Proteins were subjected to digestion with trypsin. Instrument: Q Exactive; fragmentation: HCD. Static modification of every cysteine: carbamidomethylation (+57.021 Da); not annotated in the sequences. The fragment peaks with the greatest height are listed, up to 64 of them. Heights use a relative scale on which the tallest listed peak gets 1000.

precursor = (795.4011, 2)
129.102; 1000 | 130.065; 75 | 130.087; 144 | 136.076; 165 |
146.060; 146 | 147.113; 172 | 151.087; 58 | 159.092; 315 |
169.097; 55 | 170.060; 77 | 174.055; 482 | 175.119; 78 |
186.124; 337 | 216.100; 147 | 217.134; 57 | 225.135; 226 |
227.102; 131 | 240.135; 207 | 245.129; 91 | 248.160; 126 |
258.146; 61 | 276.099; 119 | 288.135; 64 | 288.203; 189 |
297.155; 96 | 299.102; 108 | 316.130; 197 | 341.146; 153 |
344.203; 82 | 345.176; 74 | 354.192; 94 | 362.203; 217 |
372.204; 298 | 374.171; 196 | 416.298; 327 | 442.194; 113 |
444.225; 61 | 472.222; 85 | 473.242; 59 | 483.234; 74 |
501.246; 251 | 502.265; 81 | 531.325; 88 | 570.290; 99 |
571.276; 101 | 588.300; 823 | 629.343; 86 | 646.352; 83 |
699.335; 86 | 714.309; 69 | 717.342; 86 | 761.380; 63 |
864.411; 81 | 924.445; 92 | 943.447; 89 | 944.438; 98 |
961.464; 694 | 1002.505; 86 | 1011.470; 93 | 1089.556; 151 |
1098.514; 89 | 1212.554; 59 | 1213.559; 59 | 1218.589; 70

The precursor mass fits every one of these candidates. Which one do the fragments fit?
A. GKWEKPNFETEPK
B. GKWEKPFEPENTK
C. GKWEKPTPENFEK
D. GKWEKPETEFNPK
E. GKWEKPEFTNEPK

Which one? B, GKWEKPFEPENTK. Number of matched b and y ions: 9 for A, 13 for B, 9 for C, 9 for D and 11 for E.

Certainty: 99%
Fragment ions: 129.102: y1-H2O, 130.087: y1-NH3, 147.113: y1, 159.092: W immonium, 169.097: b2-NH3, 186.124: b2, 216.100: int(NT), 217.134: int(PF-CO), 227.102: int(EP), 240.135: int(EK-H2O), 245.129: int(PF), 248.160: y2, 258.146: int(EK), 288.135: int(WE-CO), 316.130: int(WE), 341.146: int(PEN), 345.176: y3-NH3, 354.192: b3-H2O, 362.203: y3, 372.204: b3, 374.171: int(PFE), 442.194: int(PENT), 444.225: int(KWE), 483.234: b4-H2O, 501.246: b4, 502.265: int(EKPF), 570.290: y5-H2O, 571.276: y5-NH3, 588.300: y5, 629.343: b5, 699.335: y6-H2O, 714.309: int(PFEPEN), 717.342: y6, 864.411: y7, 943.447: y8-H2O, 944.438: y8-NH3, 961.464: y8, 1002.505: b8, 1089.556: y9